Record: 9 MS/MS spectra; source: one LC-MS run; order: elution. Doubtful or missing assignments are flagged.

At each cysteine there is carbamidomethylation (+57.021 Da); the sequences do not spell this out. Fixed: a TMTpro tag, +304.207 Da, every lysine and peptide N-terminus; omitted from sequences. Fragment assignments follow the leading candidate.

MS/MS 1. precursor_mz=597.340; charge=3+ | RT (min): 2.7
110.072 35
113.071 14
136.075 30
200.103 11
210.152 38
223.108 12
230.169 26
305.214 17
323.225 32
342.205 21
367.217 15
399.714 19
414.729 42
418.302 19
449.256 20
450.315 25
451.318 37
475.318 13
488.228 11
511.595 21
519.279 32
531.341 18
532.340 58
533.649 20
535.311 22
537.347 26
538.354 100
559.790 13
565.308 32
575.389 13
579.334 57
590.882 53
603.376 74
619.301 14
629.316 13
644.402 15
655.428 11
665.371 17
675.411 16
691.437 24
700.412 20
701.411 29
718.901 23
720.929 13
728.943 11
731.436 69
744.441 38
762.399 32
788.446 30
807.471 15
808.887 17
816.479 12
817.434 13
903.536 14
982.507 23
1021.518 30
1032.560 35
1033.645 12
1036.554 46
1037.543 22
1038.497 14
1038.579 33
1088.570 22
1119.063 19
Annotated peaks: 136.075 -> immonium Y; 305.214 -> tag ion; 342.205 -> y3-H2O^2; 418.302 -> b1; 451.318 -> y1; 475.318 -> b2; 532.340 -> b3; 538.354 -> y2; 603.376 -> b4; 701.411 -> y3; 731.436 -> b5; 788.446 -> y4
Candidate peptides:
1) IGGAQN[Deamidated]RSYSK: highly likely, 85%
Monoisotopic mass: 1788.9979 Da
Backbone bonds with an ion: 9 of 10

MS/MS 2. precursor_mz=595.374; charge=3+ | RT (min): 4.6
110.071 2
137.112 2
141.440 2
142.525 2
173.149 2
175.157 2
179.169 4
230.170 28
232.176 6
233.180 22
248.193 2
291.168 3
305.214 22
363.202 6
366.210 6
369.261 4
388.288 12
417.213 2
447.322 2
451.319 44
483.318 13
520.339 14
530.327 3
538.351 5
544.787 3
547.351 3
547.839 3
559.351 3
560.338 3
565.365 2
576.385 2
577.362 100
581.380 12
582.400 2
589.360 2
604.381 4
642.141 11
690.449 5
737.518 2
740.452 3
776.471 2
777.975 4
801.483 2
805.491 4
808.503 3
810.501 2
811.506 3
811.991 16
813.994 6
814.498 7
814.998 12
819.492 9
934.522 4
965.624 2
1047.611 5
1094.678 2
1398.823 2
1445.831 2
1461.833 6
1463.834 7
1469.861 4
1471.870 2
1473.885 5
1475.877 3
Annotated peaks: 305.214 -> tag ion; 369.261 -> b1^2; 451.319 -> y1; 483.318 -> b3^2; 520.339 -> y2; 547.839 -> b4^2; 559.351 -> y3-H2O; 560.338 -> y3-NH3; 577.362 -> y3; 604.381 -> b5^2; 690.449 -> y4; 737.518 -> b1; 801.483 -> y5-H2O; 819.492 -> y5; 934.522 -> y6; 965.624 -> b3; 1047.611 -> y7; 1094.678 -> b4
Candidate peptides:
1) KLDELGS[Dehydrated]K: highly likely, 85%
Monoisotopic mass: 1783.1025 Da
Backbone bonds with an ion: 7 of 7
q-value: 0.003

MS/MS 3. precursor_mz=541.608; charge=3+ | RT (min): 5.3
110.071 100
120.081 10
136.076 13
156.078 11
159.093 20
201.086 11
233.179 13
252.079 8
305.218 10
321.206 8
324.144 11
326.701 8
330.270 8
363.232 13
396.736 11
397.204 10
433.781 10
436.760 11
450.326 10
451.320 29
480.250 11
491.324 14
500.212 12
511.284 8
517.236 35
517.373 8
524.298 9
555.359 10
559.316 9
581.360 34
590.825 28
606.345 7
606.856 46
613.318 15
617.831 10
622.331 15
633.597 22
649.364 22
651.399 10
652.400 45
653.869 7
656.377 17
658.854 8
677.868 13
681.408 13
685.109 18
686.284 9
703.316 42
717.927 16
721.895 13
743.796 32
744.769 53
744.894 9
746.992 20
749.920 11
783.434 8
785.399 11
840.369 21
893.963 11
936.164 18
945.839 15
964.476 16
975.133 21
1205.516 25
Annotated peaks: 110.071 -> immonium H; 136.076 -> immonium Y; 159.093 -> immonium W; 500.212 -> y5-NH3; 517.236 -> y5; 581.360 -> b2; 652.400 -> b3; 686.284 -> y6-NH3; 703.316 -> y6; 783.434 -> b4; 840.369 -> y7; 1205.516 -> y10
Candidate peptides:
1) IYAMHWGT[Dehydrated]DSR: less likely, 35%
2) IYAMHWGTDS[Dehydrated]R: less likely, 30%
3) IYAMHWGTD[Dehydrated]SR: less likely, 25%
Localization is not certain.

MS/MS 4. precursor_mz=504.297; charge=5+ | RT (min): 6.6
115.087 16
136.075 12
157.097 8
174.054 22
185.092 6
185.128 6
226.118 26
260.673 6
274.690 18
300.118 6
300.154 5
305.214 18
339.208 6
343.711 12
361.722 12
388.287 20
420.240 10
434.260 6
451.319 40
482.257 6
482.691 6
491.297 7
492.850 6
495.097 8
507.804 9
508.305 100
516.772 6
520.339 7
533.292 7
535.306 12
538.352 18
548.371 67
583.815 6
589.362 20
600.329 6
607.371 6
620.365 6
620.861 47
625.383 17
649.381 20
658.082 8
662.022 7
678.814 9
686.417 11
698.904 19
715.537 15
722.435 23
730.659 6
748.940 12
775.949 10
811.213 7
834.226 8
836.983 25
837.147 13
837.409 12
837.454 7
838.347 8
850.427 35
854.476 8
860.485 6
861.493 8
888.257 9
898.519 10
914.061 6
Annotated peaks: 136.075 -> immonium Y; 260.673 -> y2-H2O^2; 300.118 -> int. DPS; 300.154 -> int. IAD; 305.214 -> tag ion; 361.722 -> y4^2; 420.240 -> b1; 451.319 -> y1; 508.305 -> b3^2; 520.339 -> y2-H2O; 538.352 -> y2; 607.371 -> y3-H2O; 620.861 -> b5^2; 625.383 -> y3; 698.904 -> b7^2; 722.435 -> y4
Candidate peptides:
1) DYKPQVGVIADPSSK with an M+1 precursor: almost certain, 99%
Monoisotopic mass: 2515.4468 Da
Backbone bonds with an ion: 8 of 14
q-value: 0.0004

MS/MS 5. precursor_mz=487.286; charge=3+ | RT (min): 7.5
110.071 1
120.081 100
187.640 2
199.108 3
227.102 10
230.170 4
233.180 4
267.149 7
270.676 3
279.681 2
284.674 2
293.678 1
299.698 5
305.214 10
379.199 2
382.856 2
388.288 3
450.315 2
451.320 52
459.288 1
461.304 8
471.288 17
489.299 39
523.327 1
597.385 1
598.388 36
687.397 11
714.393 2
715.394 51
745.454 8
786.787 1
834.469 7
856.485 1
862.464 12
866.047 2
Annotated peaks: 120.081 -> immonium F; 199.108 -> int. PE-CO; 227.102 -> int. PE; 299.698 -> y2^2; 305.214 -> tag ion; 451.320 -> y1; 461.304 -> a2; 471.288 -> b2-H2O; 489.299 -> b2; 598.388 -> y2; 687.397 -> a4; 715.394 -> b4; 745.454 -> y3; 834.469 -> a5; 856.485 -> y4-H2O; 862.464 -> b5
Candidate peptides:
1) PSPEFFK: highly likely, 95%
Monoisotopic mass: 1458.8368 Da
Backbone bonds with an ion: 4 of 6
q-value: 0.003

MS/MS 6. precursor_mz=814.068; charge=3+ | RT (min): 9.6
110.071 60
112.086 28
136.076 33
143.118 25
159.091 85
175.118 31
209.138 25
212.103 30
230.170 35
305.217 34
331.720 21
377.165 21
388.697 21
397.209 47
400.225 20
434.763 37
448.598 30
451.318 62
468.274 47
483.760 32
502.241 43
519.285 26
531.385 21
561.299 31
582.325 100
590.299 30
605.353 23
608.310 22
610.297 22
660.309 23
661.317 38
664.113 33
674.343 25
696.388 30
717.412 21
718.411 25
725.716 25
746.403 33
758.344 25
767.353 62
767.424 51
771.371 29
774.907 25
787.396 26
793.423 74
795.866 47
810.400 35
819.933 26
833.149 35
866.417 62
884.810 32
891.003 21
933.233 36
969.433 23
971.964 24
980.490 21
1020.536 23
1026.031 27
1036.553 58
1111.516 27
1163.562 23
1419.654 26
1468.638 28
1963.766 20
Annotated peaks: 110.071 -> immonium H; 112.086 -> immonium R-NH3; 136.076 -> immonium Y; 159.091 -> immonium W; 175.118 -> y1; 468.274 -> b1; 502.241 -> y8^2; 582.325 -> b2; 590.299 -> y5-NH3; 758.344 -> y12-H2O^2; 767.353 -> y6; 787.396 -> b10^2; 793.423 -> b4; 866.417 -> y7; 1020.536 -> b6; 1419.654 -> y11
Candidate peptides:
1) YNPNLNTWEHVCSLMTR with an M+1 precursor: almost certain, 99%
Monoisotopic mass: 2438.1796 Da
Backbone bonds with an ion: 8 of 16
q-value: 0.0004

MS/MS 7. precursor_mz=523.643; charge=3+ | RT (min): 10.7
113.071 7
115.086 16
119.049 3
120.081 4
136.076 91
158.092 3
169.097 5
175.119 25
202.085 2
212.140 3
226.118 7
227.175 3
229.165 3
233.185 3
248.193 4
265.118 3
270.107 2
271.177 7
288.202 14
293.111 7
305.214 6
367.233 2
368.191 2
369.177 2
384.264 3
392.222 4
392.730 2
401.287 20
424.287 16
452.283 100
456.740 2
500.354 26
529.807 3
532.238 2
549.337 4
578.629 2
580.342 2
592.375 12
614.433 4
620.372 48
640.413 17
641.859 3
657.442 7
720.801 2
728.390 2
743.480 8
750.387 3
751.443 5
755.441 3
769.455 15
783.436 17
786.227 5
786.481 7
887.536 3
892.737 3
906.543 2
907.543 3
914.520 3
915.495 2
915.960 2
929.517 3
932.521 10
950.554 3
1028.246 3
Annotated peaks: 120.081 -> immonium F; 136.076 -> immonium Y; 158.092 -> y1-NH3; 169.097 -> int. PA; 175.119 -> y1; 227.175 -> int. LL; 265.118 -> int. YE-CO; 271.177 -> y2-NH3; 288.202 -> y2; 293.111 -> int. YE; 305.214 -> tag ion; 384.264 -> y3-NH3; 401.287 -> y3; 424.287 -> a1; 452.283 -> b1; 500.354 -> y4; 549.337 -> b2; 592.375 -> a3; 620.372 -> b3; 755.441 -> a4; 783.436 -> b4
Candidate peptides:
1) FPAYERVLLR with an M+1 precursor: highly likely, 90%
Monoisotopic mass: 1566.9207 Da
Backbone bonds with an ion: 8 of 9
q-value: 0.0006

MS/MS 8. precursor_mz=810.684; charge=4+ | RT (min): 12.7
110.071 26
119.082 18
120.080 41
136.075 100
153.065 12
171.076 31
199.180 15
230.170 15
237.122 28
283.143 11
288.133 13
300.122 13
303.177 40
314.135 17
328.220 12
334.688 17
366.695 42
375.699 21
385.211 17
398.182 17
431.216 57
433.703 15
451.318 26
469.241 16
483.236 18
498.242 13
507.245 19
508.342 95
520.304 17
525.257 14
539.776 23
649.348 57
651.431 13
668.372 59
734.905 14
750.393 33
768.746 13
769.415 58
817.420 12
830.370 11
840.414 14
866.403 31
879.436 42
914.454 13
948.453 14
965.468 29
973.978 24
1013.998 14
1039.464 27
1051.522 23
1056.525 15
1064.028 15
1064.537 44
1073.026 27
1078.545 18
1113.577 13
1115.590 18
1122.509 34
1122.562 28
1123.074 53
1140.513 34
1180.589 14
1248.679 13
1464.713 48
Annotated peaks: 110.071 -> immonium H; 120.080 -> immonium F; 314.135 -> int. PTD; 328.220 -> int. LIT; 334.688 -> y3^2; 385.211 -> y4^2; 451.318 -> y1; 483.236 -> int. TFHP; 508.342 -> y2; 668.372 -> y3; 769.415 -> y4; 817.420 -> b12^2; 866.403 -> b5; 948.453 -> b6-NH3; 965.468 -> b6; 973.978 -> b15^2; 1013.998 -> b16-NH3^2; 1064.028 -> b17-H2O^2; 1064.537 -> b17-H2O^2 13C; 1073.026 -> b17^2; 1078.545 -> b7; 1113.577 -> b18-H2O^2; 1122.562 -> b18^2; 1123.074 -> b18^2 13C
Candidate peptides:
1) CSNEAVLVATFHPTDPTVLITCGK with an M+1 precursor: almost certain, 99%
Monoisotopic mass: 3237.7023 Da
Backbone bonds with an ion: 11 of 23
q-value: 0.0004

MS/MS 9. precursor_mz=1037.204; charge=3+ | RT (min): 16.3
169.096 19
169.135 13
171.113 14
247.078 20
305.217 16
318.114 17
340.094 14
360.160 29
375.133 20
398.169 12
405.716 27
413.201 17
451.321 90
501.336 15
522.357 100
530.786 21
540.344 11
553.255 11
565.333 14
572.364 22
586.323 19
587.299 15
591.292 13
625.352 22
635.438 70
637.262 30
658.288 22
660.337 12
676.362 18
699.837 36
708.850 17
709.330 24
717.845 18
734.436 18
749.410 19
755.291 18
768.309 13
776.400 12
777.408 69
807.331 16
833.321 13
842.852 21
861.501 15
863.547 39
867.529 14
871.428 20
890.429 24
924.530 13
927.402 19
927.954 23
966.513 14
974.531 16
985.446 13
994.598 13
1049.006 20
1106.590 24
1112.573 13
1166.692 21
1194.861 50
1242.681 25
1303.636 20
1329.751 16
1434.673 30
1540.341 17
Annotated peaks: 305.217 -> tag ion; 318.114 -> int. AMD; 360.160 -> int. DML; 375.133 -> int. MQD; 451.321 -> y1; 522.357 -> y2; 635.438 -> y3; 658.288 -> int. PVSMQD; 676.362 -> b4; 749.410 -> a5; 777.408 -> b5; 863.547 -> y5; 994.598 -> y6; 1166.692 -> y8; 1329.751 -> y9; 1434.673 -> b11
Candidate peptides:
1) ADGQTPVSMQDMLTYTAMDILAK with an M+1 precursor: highly likely, 90%
Monoisotopic mass: 3107.5838 Da
Backbone bonds with an ion: 10 of 22
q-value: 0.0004

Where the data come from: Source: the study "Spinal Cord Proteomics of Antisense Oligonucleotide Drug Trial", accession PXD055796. Organism(s): Homo sapiens. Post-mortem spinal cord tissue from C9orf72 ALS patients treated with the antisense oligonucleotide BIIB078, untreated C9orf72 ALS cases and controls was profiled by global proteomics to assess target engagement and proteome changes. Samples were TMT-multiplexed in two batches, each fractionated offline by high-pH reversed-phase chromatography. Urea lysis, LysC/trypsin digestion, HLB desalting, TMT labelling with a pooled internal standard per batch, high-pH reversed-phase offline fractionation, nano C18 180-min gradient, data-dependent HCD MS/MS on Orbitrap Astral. Sample conditions: run type: fraction series; material: spinal cord tissue; extract: high-pH reversed-phase peptide fraction; fraction: 06. The proteins were cleaved with trypsin. Setup: Orbitrap Astral, HCD.